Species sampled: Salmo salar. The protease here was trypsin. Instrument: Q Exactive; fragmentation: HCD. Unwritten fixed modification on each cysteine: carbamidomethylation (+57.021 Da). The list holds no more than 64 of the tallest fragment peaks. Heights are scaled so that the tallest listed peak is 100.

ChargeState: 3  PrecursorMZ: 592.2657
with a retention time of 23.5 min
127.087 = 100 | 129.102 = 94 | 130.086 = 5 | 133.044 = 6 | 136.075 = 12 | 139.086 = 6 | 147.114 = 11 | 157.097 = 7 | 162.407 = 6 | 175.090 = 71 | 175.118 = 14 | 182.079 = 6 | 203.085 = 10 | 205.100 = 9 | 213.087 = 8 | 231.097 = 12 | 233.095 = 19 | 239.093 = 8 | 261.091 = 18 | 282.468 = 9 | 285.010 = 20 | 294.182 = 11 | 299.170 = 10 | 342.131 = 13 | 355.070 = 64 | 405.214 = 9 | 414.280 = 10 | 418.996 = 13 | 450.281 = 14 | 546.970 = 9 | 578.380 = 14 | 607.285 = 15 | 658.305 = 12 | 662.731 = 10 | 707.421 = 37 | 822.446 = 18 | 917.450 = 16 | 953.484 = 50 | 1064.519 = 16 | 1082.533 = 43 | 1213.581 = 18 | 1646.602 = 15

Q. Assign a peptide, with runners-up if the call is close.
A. AMEETMEMDEKKFR, 99%

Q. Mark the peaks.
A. y1 175.12, y3 450.28, y4 578.38, y5 707.42, y6 822.45, y7 953.48, y8 1082.53, y9 1213.58, y9^2+ 607.29, b2 203.09, y8-H2O 1064.52, a2 175.09

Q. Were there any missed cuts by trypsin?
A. 2, on the C-terminal side of K11 and K12.